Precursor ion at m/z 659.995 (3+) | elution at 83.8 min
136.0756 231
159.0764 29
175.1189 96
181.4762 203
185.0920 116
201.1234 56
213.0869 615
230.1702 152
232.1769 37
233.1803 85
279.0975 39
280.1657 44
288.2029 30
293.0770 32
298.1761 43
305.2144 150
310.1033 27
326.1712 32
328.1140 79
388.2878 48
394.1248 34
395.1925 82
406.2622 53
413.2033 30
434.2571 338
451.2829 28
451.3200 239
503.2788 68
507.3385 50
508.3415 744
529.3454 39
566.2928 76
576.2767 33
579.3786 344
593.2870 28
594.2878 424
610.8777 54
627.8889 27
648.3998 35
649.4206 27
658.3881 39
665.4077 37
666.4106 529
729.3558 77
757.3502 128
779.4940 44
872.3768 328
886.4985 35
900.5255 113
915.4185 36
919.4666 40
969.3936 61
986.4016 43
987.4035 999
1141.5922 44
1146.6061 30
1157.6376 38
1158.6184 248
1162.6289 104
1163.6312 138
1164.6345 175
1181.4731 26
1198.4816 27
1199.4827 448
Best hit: (+304.21)-EC(+57.02)YDDPDISAGK(+304.21)
Certainty: 99%
Molecular formula: C72[13C]14H134N16[15N]4O30S
Cleavages seen: 10 of 11
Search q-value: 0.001
Measured neutral mass: 1976.963 Da
Fragment assignments:
136.0756 231 immonium Y
159.0764 29 internal-SA
175.1189 96 none
181.4762 203 none
185.0920 116 internal-DP-CO
201.1234 56 internal-IS
213.0869 615 internal-DP
230.1702 152 none
232.1769 37 none
233.1803 85 none
279.0975 39 internal-YD
280.1657 44 none
288.2029 30 none
293.0770 32 none
298.1761 43 none
305.2144 150 tag ion
310.1033 27 none
326.1712 32 internal-PDI
328.1140 79 internal-DDP
388.2878 48 none
394.1248 34 internal-YDD
395.1925 82 none
406.2622 53 a(1)
413.2033 30 internal-PDIS
434.2571 338 b(1)
451.2829 28 none
451.3200 239 y(1)
503.2788 68 none
507.3385 50 none
508.3415 744 y(2)
529.3454 39 none
566.2928 76 a(2)
576.2767 33 b(2)-H2O
579.3786 344 y(3)
593.2870 28 none
594.2878 424 b(2)
610.8777 54 none
627.8889 27 none
648.3998 35 y(4)-H2O
649.4206 27 none
658.3881 39 none
665.4077 37 none
666.4106 529 y(4)
729.3558 77 a(3)
757.3502 128 b(3)
779.4940 44 y(5)
872.3768 328 b(4)
886.4985 35 none
900.5255 113 none
915.4185 36 none
919.4666 40 none
969.3936 61 b(5)-H2O
986.4016 43 none
987.4035 999 b(5)
1141.5922 44 none
1146.6061 30 none
1157.6376 38 none
1158.6184 248 none
1162.6289 104 none
1163.6312 138 none
1164.6345 175 none
1181.4731 26 b(7)-H2O
1198.4816 27 none
1199.4827 448 b(7)

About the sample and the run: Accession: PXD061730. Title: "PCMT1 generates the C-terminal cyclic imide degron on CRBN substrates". Species in the dataset: Homo sapiens and Mus musculus. Recorded for this sample: run type: fraction series; material: hippocampus; tmt channels: wild type and Crbn knockout mice (4 each); fraction: 7. Protease used: trypsin. Tandem mass spectra were obtained on Orbitrap Eclipse by means of HCD fragmentation.